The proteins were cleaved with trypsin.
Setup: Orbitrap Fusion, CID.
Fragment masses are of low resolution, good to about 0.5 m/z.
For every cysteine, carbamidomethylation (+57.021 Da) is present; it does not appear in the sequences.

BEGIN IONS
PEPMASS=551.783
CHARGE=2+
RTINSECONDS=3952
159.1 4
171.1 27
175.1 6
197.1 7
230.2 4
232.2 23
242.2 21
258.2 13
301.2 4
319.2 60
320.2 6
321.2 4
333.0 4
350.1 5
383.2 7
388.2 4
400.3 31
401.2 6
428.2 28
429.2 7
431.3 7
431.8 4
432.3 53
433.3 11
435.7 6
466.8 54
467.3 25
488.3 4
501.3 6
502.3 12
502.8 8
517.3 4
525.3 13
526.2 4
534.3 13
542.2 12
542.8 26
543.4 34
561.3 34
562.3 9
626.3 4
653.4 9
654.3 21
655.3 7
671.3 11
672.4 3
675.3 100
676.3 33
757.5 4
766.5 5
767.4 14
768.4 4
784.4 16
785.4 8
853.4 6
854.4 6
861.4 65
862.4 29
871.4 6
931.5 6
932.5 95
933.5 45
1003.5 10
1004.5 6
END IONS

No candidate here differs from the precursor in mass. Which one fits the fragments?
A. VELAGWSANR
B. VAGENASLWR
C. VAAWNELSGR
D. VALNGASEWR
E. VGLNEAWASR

Candidate C.

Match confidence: 0.99
Interpreted peaks: 159.1 immonium W, 171.1 b2, 175.1 y1, 232.2 y2, 242.2 b3, 301.2 y3-H2O, 319.2 y3, 400.3 a4, 428.2 b4, 429.2 b4 isotope, 431.3 y7 2+, 432.3 y4, 433.3 y4 isotope, 466.8 y8 2+, 502.3 y9 2+, 525.3 b5-NH3, 526.2 b5-NH3 isotope, 542.2 b5, 542.8 p-H2O 2+, 561.3 y5, 562.3 y5 isotope, 653.4 b6-H2O, 654.3 b6-NH3, 655.3 b6-NH3 isotope, 671.3 b6, 672.4 b6 isotope, 675.3 y6, 676.3 y6 isotope, 766.5 b7-H2O, 767.4 b7-NH3, 768.4 b7-NH3 isotope, 784.4 b7, 785.4 b7 isotope, 853.4 b8-H2O, 861.4 y7, 862.4 y7 isotope, 871.4 b8, 932.5 y8, 933.5 y8 isotope, 1003.5 y9, 1004.5 y9 isotope